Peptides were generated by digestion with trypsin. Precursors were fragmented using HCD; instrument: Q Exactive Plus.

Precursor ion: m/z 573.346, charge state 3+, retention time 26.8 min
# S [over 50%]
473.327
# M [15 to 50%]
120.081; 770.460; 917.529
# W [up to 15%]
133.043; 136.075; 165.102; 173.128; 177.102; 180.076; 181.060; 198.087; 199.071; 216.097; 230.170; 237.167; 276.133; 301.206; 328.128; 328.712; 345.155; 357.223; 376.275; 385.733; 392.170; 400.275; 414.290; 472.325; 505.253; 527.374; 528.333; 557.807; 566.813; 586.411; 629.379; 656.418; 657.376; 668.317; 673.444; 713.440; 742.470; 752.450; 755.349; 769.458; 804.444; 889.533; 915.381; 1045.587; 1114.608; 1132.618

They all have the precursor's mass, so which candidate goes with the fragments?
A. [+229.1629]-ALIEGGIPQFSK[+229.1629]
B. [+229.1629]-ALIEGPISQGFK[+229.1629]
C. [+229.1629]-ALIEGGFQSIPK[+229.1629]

Answer: C
In terms of matched b and y ions, the counts are 7 for A, 6 for B and 14 for C.

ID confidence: firm
Explained peaks:
- 376.275: y1
- 473.327: y2
- 237.167: y2^2+
- 586.411: y3
- 673.444: y4
- 301.206: b1
- 414.290: b2
- 527.374: b3
- 656.418: b4
- 713.440: b5
- 770.460: b6
- 917.529: b7
- 1045.587: b8
- 1132.618: b9
- 328.712: y4-NH3^2+
- 752.450: b6-H2O
- 1114.608: b9-H2O
- 742.470: a6
- 889.533: a7
- 198.087: internal-QS-H2O
- 216.097: internal-QS
- 276.133: internal-FQ
- 120.081: Imm-F
- 230.170: whole tag
Probable second peptide in the scan: [+229.1629]-AVQEFC[+57.0215]SYLC[+57.0215]GR [z=3] - y3 392.170, b2 400.275, y4 505.253, b3 528.333, b4 657.376, y5 668.317, y6 755.349, b5 804.444, y7 915.381